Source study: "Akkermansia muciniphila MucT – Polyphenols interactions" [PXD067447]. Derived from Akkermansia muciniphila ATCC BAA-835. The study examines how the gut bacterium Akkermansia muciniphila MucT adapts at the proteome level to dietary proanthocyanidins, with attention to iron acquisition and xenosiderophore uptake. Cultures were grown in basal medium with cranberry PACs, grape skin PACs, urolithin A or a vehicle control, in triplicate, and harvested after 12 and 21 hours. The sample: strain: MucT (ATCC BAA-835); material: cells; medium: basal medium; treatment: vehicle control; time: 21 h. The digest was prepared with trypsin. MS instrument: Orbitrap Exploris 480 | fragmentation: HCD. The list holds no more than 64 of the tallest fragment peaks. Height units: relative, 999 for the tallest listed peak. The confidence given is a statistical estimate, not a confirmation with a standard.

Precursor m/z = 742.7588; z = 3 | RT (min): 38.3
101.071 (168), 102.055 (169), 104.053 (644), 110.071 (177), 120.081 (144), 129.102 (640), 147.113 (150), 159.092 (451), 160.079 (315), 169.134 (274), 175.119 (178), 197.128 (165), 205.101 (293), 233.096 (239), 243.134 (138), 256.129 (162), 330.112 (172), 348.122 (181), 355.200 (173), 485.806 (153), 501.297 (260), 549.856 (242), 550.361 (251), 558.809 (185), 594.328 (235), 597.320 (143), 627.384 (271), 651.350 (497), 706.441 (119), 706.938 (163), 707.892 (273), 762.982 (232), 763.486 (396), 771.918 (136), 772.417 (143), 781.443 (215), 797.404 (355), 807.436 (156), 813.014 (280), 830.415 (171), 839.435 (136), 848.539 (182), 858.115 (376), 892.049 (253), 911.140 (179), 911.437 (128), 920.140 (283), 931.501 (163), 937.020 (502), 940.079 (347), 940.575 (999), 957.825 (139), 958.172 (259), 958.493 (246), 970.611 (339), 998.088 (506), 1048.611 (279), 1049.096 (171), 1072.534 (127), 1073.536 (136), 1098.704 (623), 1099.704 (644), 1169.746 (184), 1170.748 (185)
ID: MTDPSAVLELAPGSILRLSKK (confidence 90%)
Modifications: none
Molecular formula: C98H172N26O30S
Calculated mass: 2225.2453 Da
Bond coverage: 7 of 20
Protein: Tyrosine--tRNA ligase (Amuc_0140, B2ULU0)
Taxon: Akkermansia muciniphila
Order taken from the database: M1-T2, P4-V7, E9-L10, P12-K20
Assigned peaks:
m/z 102.06: imm. E
m/z 104.05: imm. M
m/z 129.10: y1-H2O
m/z 147.11: y1
m/z 205.10: a2
m/z 233.10: b2
m/z 256.13: internal-PSA
m/z 330.11: b3-H2O
m/z 348.12: b3
m/z 355.20: internal-PSAV
m/z 549.86: y10++
m/z 550.36: y10++ isotope
m/z 706.44: y13++
m/z 706.94: y13++ isotope
m/z 762.98: y14++
m/z 763.49: y14++ isotope
m/z 940.08: y18++
m/z 1098.70: y10
m/z 1099.70: y10 isotope
m/z 1169.75: y11
m/z 1170.75: y11 isotope